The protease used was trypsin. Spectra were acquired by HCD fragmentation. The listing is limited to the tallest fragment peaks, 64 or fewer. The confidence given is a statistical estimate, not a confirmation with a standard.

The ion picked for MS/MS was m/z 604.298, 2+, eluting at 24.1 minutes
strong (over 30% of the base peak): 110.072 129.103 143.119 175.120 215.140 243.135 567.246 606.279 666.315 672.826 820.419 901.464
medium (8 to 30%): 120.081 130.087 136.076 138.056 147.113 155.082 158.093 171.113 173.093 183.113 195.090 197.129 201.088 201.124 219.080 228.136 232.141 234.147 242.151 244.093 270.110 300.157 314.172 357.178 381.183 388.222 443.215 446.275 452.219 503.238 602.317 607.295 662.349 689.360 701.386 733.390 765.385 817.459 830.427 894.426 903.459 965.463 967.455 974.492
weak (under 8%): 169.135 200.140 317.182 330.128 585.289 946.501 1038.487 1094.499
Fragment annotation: no assignments
Peptide call: unassigned